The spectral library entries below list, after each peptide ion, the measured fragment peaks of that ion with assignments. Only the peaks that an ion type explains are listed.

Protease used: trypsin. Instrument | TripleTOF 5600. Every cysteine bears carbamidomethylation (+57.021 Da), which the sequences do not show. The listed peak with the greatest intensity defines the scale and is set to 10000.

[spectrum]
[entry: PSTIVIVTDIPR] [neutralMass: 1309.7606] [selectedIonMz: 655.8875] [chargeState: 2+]
  157.096		281 a2
  167.082		235 b2-H2O
  175.118		219 y1
  185.090		266 b2
  213.160		219 internal IV
  215.140		281 internal TI
  255.145		443 y2-NH3
  268.130		1768 b3-H2O
  272.171		676 y2
  286.137		657 b3
  371.228		737 a4
  381.213		649 b4-H2O
  385.255		1528 y3
  399.222		1136 b4
  401.235		218 internal STIV
  429.236		250 internal IVTD
  470.298		270 a5
  498.295		975 b5
  500.281		392 y4
  601.331		1324 y5
  611.384		613 b6
  700.398		2034 y6
  710.436		237 b7
  813.487		3423 y7
  912.538		2642 y8
  926.529		317 b9
  1025.630		565 y9
  1126.682		517 y10
  1213.730		599 y11
  1310.770		10000 p
Estimated confidence: 0.99